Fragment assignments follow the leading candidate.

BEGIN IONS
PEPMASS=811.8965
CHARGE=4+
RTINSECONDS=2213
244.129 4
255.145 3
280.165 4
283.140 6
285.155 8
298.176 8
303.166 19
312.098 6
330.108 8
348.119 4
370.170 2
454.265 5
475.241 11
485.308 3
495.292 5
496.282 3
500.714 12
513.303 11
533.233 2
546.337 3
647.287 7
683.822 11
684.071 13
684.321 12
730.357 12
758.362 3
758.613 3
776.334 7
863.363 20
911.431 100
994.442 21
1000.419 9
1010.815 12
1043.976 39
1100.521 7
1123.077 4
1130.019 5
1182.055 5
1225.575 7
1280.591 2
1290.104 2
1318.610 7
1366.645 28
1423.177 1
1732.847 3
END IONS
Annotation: 475.24: y3; 647.29: y5; 776.33: y6; 863.36: y7; 1000.42: y8; 500.71: y8++; 1043.98: y19++; 1100.52: y20++; 1182.06: y21++; 1225.58: y22++; 1366.65: y25++; 911.43: y25+++; 1423.18: y26++; 303.17: b3; 513.30: b5; 1123.08: b22++; 1280.59: y23-H2O++; 285.16: b3-H2O; 495.29: b5-H2O; 496.28: b5-NH3; 485.31: a5; 280.17: internal-SPI-H2O; 283.14: internal-PGQ; 298.18: internal-SPI; 370.17: internal-PGQS; 533.23: internal-PGQSY
Likeliest peptide: SKSPIPGQSYLGTERPSSVSSVHSEGDYHR
Certainty: probable, 90%
PTMs: none | Elemental formula: C138H214N42O49 | Theoretical neutral mass: 3243.5545 Da | Precursor mass error: +0.7 ppm | Matched intensity: 71% | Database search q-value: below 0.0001 | Protein: Nuclear receptor corepressor 1 (Ncor1, Q60974) | Taxon: Mus musculus | Order not shown by the fragments: S1-S3, P6-Q8, G12-V22, G26-D27, Y28-R30

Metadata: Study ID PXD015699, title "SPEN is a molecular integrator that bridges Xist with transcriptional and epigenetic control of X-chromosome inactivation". The material is from Mus musculus. Protein cleavage by trypsin. Mass spectrometer: Q Exactive HF-X. Fragmentation method: HCD.